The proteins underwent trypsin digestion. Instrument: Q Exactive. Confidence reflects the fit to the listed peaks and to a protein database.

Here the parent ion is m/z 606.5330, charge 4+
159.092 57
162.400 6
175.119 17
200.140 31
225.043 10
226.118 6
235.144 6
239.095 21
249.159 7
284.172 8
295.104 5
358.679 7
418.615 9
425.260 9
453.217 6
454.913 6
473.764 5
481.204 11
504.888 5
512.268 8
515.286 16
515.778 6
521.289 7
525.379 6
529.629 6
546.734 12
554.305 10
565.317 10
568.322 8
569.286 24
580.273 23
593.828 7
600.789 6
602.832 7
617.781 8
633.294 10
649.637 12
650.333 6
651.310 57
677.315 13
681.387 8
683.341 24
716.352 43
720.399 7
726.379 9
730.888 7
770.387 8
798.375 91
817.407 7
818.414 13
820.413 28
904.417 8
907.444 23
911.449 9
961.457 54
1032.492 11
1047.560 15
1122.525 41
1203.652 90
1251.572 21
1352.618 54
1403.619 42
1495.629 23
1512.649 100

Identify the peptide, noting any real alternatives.
- DDIHVAFIC(+57.02)TENTSHEEHIR (0.99)

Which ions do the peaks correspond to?
y12 = 1512.649 | b7 = 798.375 | b6 = 651.310 | y11 = 1352.618 | y9 = 1122.525 | y6 = 820.413 | y5 = 683.341 | b5 = 580.273 | y12-NH3 = 1495.629 | y7 = 907.444 | y10 = 1251.572 | y1 = 175.119 | b4 = 481.204 | b6-H2O = 633.294 | y4 = 554.305 | y3 = 425.260 | a7 = 770.387 | y10-NH3 2+ = 617.781 | y12 3+ = 504.888
Looks chimeric with: NIHRPVATGTVGWAGSTFGPMHK (4+, m/z 606.06): y2 = 284.172 | y4 = 512.268 | y5 = 569.286 | y6 = 716.352 | y7 = 817.407 | y9 = 961.457 | y10 = 1032.492 | b12 = 1203.652